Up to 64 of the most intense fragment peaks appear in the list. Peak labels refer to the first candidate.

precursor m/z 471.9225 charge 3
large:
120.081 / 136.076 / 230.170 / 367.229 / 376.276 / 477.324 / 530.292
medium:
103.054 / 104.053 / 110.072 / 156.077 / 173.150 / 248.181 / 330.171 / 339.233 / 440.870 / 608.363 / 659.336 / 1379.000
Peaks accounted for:
| m/z | ion |
|---|---|
| 376.28 | y(1) |
| 477.32 | y(2) |
| 608.36 | y(3) |
| 367.23 | b(1) |
| 530.29 | b(2) |
| 659.34 | b(3) |
| 330.17 | b(3)++ |
| 339.23 | a(1) |
| 104.05 | M immonium |
| 110.07 | H immonium |
| 120.08 | F immonium |
| 136.08 | Y immonium |
| 230.17 | tag ion |
ID: (+229.16)-HYEFMTK(+229.16)
How sure: confident, 99%
Competing matches: nothing close
Chemical formula: C60[13C]8H102N12[15N]2O16S; Mass error: -5.0 ppm; Bond coverage: 6 of 6; From protein: Uncharacterized protein ces2b (ces2b, A0A8M9PZ17); Position in protein: 1589-1595; Residues whose order the peaks leave open: none

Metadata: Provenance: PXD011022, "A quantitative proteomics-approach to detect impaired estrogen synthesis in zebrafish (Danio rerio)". Sample species: Danio rerio. Recorded for this sample: material: liver; time: 21 days exposure. The protease used was trypsin. MS/MS acquired on Q Exactive.